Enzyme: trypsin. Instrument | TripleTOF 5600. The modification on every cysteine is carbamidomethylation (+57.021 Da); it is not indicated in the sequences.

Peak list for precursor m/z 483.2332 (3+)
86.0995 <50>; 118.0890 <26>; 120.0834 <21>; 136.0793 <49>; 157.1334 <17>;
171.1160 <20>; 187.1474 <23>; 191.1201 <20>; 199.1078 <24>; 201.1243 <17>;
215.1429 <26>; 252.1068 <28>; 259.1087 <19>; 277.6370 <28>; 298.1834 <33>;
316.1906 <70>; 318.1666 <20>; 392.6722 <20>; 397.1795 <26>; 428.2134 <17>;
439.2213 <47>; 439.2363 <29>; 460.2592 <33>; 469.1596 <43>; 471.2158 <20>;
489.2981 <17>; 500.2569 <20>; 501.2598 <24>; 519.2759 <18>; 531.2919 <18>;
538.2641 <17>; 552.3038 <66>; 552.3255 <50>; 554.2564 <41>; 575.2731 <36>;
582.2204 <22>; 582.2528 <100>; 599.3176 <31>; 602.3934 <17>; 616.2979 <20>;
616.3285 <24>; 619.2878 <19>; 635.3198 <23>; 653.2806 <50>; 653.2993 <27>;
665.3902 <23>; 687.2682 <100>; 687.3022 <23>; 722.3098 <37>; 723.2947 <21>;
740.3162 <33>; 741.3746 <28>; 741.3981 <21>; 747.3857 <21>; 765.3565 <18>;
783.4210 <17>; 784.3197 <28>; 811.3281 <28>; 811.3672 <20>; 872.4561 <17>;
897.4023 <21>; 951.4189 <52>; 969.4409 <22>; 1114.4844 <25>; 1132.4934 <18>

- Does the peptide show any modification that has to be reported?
  No, there is none to report.

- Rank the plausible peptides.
  NHCGIASAASYPTV, high, 90%

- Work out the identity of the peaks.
  86.0995 immonium L/I; 118.0890 y1; 136.0793 immonium Y; 201.1243 y2-18; 252.1068 b2; 298.1834 y3-18; 316.1906 y3; 397.1795 b8-18^2; 469.1596 b4; 554.2564 a5; 582.2528 b5; 653.2806 b6; 722.3098 b7-18; 723.2947 b7-17; 740.3162 b7; 811.3672 b8; 951.4189 b10-18; 969.4409 b10; 1114.4844 b11-18; 1132.4934 b11

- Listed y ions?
  y1 and y3.

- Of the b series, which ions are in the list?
  b2, b4, b5, b6, b7, b8, b10 and b11.

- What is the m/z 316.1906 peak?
  What appears at m/z 316.1906 is y3, namely the last 3 residues (PTV), charge 1+.